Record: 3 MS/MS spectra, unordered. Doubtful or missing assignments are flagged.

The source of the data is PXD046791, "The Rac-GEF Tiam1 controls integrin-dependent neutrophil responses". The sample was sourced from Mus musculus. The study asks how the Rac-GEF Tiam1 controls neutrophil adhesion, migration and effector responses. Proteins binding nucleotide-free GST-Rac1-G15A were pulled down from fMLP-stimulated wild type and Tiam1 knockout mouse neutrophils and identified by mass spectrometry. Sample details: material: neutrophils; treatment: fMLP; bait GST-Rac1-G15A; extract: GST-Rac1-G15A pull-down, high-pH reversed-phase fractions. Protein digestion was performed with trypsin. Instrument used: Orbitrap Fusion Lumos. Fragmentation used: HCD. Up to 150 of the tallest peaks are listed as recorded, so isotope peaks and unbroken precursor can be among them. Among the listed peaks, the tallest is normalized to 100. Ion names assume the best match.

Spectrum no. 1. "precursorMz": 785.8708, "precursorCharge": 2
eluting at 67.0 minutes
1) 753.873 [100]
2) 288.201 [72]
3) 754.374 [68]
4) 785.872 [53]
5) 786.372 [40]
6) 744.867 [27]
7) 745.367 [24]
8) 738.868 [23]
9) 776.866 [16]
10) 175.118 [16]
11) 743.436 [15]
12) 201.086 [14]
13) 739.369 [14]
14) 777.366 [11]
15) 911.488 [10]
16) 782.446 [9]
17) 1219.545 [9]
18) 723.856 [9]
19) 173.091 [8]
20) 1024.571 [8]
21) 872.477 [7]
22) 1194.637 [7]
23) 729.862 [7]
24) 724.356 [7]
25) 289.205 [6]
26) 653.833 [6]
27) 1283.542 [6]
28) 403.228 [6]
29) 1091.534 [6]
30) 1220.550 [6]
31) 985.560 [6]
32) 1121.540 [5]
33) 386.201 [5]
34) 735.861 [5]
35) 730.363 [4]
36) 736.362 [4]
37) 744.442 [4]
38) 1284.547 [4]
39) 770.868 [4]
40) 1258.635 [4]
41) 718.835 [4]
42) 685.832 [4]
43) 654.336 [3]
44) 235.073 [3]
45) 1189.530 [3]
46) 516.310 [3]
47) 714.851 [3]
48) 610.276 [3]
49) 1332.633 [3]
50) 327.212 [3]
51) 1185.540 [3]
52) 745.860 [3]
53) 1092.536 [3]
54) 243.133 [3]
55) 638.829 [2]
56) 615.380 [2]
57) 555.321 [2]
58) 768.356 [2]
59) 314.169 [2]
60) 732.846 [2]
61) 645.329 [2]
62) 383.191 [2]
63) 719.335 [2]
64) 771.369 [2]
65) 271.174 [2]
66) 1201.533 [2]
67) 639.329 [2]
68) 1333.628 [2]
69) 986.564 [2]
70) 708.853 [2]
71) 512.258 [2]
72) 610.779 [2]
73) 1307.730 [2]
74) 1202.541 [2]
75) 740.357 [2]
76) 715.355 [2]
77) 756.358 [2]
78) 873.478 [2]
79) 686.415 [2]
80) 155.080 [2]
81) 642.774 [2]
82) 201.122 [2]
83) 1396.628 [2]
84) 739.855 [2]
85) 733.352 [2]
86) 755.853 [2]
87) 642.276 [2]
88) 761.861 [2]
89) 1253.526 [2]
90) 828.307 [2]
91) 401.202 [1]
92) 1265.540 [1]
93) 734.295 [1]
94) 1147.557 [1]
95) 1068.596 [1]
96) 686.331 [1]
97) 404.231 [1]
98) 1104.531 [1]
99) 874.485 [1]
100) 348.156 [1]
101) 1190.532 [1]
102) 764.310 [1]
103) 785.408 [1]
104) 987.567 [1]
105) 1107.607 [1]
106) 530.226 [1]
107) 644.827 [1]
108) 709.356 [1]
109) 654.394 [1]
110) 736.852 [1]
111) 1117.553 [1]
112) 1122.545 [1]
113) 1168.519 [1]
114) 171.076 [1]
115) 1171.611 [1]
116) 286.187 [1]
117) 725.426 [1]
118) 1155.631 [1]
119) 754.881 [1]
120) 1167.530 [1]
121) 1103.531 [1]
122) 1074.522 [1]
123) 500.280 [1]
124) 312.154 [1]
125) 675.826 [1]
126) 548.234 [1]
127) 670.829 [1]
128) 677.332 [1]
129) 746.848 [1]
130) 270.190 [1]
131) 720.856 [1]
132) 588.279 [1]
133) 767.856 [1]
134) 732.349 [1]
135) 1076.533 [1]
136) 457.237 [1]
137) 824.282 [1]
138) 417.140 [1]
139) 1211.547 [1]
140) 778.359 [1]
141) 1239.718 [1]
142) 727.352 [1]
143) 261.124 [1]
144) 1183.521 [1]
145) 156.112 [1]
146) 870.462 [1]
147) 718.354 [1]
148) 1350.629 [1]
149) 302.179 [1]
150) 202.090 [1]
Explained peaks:
175.118	y1
288.201	y2
403.228	y3
516.310	y4
615.380	y5
686.415	y6
743.436	y7
512.258	y9++
685.832	y12++
201.086	b2
314.169	b3
401.202	b4
548.234	b5
828.307	b7
1168.519	b11
1283.542	b12
1396.628	b13
270.190	y2-H2O
271.174	y2-NH3
386.201	y3-NH3
725.426	y7-H2O
653.833	y12-CH4SO++
383.191	b4-H2O
530.226	b5-H2O
764.310	b7-CH4SO
1219.545	b12-CH4SO
1265.540	b12-H2O
1332.633	b13-CH4SO
173.091	a2
753.873	precursor-CH4SO++
776.866	precursor-H2O++
785.872	precursor++
348.156	int(ISM(+15.99))
202.090	b2 13C
289.205	y2 13C
404.231	y3 13C
654.336	y12-CH4SO++ 13C
686.331	y12++ 13C
744.442	y7 13C
754.374	precursor-CH4SO++ 13C
754.881	precursor-CH4SO++ 13C2
777.366	precursor-H2O++ 13C
786.372	precursor++ 13C
1220.550	b12-CH4SO 13C
1284.547	b12 13C
1333.628	b13-CH4SO 13C
Assignment: AEISM(+15.99)LEGAVLDIR, carrying a calcium ion in place of two protons (+37.947 Da) at an undetermined site
Reliability: high

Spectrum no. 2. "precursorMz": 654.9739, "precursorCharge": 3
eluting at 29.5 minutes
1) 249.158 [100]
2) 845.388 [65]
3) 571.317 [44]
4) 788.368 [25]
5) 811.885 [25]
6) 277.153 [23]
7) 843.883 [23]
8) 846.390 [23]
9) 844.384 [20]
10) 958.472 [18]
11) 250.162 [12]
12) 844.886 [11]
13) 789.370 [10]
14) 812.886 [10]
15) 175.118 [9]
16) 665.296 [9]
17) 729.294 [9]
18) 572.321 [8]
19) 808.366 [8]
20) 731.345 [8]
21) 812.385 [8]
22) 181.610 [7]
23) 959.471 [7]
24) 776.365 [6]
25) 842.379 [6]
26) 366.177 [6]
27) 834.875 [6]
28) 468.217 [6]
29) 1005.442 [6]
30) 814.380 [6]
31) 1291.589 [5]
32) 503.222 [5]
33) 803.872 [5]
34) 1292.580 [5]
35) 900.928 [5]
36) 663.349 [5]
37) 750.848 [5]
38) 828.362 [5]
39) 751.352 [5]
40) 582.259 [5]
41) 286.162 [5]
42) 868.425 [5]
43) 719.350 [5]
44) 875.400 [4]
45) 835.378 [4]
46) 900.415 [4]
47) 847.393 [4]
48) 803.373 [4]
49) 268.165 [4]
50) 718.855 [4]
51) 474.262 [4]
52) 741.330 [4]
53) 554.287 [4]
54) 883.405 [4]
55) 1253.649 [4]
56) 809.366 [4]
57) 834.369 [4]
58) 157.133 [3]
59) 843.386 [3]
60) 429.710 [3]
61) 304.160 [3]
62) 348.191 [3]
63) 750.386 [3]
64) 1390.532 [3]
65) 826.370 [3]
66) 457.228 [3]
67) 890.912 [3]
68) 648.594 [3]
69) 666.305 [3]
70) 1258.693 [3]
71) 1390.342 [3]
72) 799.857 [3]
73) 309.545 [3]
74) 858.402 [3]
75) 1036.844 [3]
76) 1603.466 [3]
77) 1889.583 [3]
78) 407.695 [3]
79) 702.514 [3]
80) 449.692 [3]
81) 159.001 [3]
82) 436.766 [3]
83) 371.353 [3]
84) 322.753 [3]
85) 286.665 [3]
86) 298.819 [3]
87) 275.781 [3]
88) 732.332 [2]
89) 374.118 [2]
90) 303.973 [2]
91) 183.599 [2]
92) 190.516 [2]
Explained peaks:
175.118	y1
304.160	y2
803.373	y7
750.848	y12++
808.366	y13++
843.883	y14++
277.153	b2
348.191	b3
900.415	b7
718.855	y12-CH4SO++
776.365	y13-CH4SO++
799.857	y13-NH3++
811.885	y14-CH4SO++
834.875	y14-H2O++
249.158	a2
250.162	a2 13C
719.350	y12-CH4SO++ 13C
751.352	y12++ 13C
812.385	y14-CH4SO++ 13C
812.886	y14-CH4SO++ 13C2
835.378	y14-H2O++ 13C
844.384	y14++ 13C
844.886	y14++ 13C2
Assignment: YIADK(+58.01)HNM(+15.99)LGGC(+57.02)PKER
Reliability: very low

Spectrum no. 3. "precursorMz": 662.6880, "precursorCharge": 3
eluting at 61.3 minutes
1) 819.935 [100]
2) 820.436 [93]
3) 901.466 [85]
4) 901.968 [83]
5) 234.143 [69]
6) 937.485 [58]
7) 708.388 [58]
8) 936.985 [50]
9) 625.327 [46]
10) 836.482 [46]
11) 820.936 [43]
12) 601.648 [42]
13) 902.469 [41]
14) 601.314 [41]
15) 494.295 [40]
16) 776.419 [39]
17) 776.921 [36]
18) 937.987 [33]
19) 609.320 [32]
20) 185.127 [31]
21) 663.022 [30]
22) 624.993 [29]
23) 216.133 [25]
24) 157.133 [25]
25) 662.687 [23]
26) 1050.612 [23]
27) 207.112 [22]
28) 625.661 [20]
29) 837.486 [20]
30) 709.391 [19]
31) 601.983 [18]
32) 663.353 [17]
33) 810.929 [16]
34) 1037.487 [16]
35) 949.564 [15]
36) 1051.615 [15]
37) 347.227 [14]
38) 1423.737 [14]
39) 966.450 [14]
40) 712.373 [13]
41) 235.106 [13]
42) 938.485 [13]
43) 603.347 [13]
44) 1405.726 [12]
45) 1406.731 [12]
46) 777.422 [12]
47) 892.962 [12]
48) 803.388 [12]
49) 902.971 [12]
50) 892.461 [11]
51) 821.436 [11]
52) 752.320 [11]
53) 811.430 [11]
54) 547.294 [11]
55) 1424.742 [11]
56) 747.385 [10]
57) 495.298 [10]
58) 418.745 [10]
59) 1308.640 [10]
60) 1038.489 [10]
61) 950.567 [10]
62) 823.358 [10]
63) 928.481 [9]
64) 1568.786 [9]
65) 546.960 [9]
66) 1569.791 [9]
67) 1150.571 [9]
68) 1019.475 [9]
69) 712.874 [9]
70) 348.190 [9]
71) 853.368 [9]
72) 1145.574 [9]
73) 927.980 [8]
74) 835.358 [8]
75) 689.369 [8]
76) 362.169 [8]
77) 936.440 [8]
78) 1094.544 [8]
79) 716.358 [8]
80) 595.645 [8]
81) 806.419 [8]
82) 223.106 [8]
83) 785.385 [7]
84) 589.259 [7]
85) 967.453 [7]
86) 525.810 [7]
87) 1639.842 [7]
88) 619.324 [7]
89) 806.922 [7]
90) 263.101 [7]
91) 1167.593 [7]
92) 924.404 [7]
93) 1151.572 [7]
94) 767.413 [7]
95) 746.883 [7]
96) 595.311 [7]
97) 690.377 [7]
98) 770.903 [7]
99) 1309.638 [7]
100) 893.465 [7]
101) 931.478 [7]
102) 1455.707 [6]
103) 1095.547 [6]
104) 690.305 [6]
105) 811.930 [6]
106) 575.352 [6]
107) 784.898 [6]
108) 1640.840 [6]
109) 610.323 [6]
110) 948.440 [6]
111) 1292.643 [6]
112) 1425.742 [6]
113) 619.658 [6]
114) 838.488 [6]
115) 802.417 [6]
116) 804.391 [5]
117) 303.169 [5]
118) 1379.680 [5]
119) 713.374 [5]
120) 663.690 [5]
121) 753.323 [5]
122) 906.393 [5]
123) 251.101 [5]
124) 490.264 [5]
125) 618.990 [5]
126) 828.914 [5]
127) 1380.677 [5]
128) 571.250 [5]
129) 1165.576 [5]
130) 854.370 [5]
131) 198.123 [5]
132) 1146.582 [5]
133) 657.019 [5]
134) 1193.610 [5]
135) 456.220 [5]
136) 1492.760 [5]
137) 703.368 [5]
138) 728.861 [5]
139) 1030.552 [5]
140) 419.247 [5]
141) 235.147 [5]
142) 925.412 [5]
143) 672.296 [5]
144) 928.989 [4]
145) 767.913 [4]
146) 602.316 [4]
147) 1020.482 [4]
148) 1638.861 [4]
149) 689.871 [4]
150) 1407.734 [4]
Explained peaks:
234.143	y2
347.227	y3
494.295	y4
609.320	y5
708.388	y6
836.482	y7
418.745	y7++
949.564	y8
1050.612	y9
525.810	y9++
1423.737	y12
712.373	y12++
776.419	y13++
1638.861	y14
819.935	y14++
546.960	y14+++
901.466	y15++
601.314	y15+++
936.985	y16++
624.993	y16+++
185.127	b2
348.190	b3
936.440	b8
1037.487	b9
1150.571	b10
689.369	b12++
1492.760	b13
746.883	b13++
216.133	y2-H2O
1405.726	y12-H2O
703.368	y12-H2O++
767.413	y13-H2O++
810.929	y14-H2O++
892.461	y15-H2O++
927.980	y16-H2O++
1019.475	b9-H2O
157.133	a2
662.687	precursor+++
207.112	int(AY-CO)
223.106	int(YS-CO)
235.106	int(AY)
251.101	int(YS)
263.101	int(DF)
362.169	int(VDF)
490.264	int(KVDF)
235.147	y2 13C
419.247	y7++ 13C
495.298	y4 13C
547.294	y14+++ 13C
601.648	y15+++ 13C
601.983	y15+++ 13C2
602.316	y15+++ 13C3
610.323	y5 13C
625.327	y16+++ 13C
625.661	y16+++ 13C2
663.022	precursor+++ 13C
663.353	precursor+++ 13C2
663.690	precursor+++ 13C3
689.871	b12++ 13C
690.377	b12++ 13C2
709.391	y6 13C
712.874	y12++ 13C
713.374	y12++ 13C2
747.385	b13++ 13C
767.913	y13-H2O++ 13C
776.921	y13++ 13C
777.422	y13++ 13C2
811.430	y14-H2O++ 13C
811.930	y14-H2O++ 13C2
820.436	y14++ 13C
820.936	y14++ 13C2
821.436	y14++ 13C3
837.486	y7 13C
838.488	y7 13C2
892.962	y15-H2O++ 13C
893.465	y15-H2O++ 13C2
901.968	y15++ 13C
902.469	y15++ 13C2
902.971	y15++ 13C3
928.481	y16-H2O++ 13C
928.989	y16-H2O++ 13C2
937.485	y16++ 13C
937.987	y16++ 13C2
938.485	y16++ 13C3
950.567	y8 13C
1020.482	b9-H2O 13C
1038.489	b9 13C
1051.615	y9 13C
1151.572	b10 13C
1406.731	y12-H2O 13C
1407.734	y12-H2O 13C2
1424.742	y12 13C
1425.742	y12 13C2
Assignment: IAYSKD(-18.01)FETLKVDFLSK
Reliability: low
Lower-ranked matches: IAYSKDFE(-18.01)TLKVDFLSK - very low
The site of the modification is ambiguous.